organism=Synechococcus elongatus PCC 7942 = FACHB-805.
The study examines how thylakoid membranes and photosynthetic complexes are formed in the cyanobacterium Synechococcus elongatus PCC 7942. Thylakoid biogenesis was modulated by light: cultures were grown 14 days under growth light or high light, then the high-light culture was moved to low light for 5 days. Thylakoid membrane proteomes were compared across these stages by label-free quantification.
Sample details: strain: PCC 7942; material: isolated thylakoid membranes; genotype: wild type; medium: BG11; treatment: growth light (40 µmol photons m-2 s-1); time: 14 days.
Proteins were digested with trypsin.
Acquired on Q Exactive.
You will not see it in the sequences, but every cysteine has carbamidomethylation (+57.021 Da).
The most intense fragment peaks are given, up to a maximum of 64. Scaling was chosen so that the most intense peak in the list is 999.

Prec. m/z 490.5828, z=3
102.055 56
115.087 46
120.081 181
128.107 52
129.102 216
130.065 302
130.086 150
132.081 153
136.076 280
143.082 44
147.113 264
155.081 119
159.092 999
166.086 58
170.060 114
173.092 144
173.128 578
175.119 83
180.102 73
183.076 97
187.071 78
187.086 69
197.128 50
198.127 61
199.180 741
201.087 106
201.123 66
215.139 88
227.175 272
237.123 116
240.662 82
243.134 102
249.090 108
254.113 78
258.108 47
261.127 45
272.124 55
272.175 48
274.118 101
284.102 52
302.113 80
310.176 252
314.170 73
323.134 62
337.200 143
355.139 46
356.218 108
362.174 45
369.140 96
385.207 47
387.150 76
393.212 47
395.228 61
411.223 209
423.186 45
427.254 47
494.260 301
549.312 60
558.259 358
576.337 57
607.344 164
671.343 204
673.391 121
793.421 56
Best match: LIEAADWLM[Oxidation]TYK - firm, 99%
PTMs: oxidation on M9
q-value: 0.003
Precursor neutral mass: 1468.727 Da
Order not fixed by the main ion series: A5-W7
Peaks accounted for:
y1 147.11
y2 310.18
y3 411.22
y4 558.26
y5 671.34
b2 227.18
b3 356.22
b4 427.25
y1-H2O 129.10
y1-NH3 130.09
y3-H2O 393.21
y4-CH4SO 494.26
y5-CH4SO 607.34
y6-CH4SO 793.42
a2 199.18
int AA-CO 115.09
int AA 143.08
int EA-CO 173.09
int EA-H2O 183.08
int AD 187.07
int EA 201.09
int IE-CO 215.14
int IE 243.13
int M[Oxidation]T 249.09
int EAA-H2O 254.11
int AAD 258.11
int LM[Oxidation] 261.13
int EAA 272.12
int DW-CO 274.12
int DW 302.11
int IEA 314.17
int LM[Oxidation]T 362.17
int IEAA 385.21
int EAAD 387.15
E immonium 102.06
Y immonium 136.08
W immonium 159.09